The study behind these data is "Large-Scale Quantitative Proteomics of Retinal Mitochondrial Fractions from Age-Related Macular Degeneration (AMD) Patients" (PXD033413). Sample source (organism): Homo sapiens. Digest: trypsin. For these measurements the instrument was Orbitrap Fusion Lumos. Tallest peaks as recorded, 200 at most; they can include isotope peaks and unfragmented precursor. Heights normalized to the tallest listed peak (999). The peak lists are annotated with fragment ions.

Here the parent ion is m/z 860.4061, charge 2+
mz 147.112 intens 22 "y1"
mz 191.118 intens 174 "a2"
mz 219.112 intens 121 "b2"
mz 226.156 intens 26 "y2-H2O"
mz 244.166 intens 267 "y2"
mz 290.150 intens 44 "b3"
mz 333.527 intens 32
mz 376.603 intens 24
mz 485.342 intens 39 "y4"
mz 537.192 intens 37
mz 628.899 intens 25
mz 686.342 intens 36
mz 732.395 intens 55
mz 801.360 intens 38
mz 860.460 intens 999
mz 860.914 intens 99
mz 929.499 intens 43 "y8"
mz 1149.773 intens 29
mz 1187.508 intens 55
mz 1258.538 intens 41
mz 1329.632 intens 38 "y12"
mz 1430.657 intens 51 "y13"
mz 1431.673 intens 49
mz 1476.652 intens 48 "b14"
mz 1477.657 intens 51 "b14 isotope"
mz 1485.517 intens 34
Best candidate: AFATD(-h2o)STDAEEDKIPK
Conf.: 15%
Also possible: AFATDSTD(-h2o)AEEDKIPK, probability 10%; AFATDST(-h2o)DAEEDKIPK, probability 5%
Measured neutral mass: 1718.798 Da